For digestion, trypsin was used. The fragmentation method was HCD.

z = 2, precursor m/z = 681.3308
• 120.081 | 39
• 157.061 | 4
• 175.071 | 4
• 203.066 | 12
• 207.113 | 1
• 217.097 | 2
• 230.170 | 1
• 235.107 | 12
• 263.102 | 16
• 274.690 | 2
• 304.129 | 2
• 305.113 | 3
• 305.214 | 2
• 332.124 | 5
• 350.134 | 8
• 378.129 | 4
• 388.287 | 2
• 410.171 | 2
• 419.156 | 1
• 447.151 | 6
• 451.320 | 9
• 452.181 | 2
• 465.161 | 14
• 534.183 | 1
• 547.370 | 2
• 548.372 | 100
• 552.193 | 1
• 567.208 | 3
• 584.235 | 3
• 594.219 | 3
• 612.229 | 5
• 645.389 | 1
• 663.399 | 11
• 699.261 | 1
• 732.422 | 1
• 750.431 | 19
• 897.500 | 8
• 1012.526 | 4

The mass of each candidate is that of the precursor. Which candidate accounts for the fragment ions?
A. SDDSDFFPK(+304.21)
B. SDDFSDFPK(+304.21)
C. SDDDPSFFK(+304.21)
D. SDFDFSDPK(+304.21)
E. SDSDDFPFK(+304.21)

D, namely SDFDFSDPK(+304.21). Compare the matched b and y ions: 3 for A, 6 for B, 2 for C, 11 for D and 2 for E.

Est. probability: 99%
Fragment annotation:
120.08  imm F
175.07  a2
203.07  b2
207.11  internal-FS-CO
217.10  internal-FS-H2O
235.11  internal-FS
263.10  internal-DF
305.21  cleaved tag
332.12  b3-H2O
350.13  b3
378.13  internal-DFD
410.17  internal-FDF
447.15  b4-H2O
451.32  y1
465.16  b4
548.37  y2
584.24  a5
594.22  b5-H2O
612.23  b5
645.39  y3-H2O
663.40  y3
699.26  b6
732.42  y4-H2O
750.43  y4
897.50  y5
1012.53  y6